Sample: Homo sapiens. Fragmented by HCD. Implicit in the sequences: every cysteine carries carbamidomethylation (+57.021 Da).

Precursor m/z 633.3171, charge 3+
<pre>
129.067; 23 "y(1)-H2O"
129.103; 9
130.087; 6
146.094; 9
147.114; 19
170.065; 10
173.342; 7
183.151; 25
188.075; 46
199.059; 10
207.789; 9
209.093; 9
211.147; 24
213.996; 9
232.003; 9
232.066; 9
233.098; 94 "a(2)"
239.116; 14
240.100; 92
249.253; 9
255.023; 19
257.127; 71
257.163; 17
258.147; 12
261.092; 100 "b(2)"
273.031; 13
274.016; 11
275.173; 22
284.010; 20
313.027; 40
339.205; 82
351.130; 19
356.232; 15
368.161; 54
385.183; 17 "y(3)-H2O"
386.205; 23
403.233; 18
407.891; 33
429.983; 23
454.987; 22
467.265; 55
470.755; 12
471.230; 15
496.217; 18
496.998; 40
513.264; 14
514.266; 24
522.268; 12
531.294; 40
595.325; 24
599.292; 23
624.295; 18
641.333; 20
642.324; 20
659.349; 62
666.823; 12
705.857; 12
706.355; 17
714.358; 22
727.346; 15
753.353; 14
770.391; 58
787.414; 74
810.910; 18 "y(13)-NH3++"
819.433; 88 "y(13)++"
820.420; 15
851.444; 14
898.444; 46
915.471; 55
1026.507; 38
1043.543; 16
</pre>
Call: (ac)-MSLKPQQQQQQQQQQ
ID confidence: 45%
Alternatives: anything else - 55%
Measured neutral mass: 1896.929 Da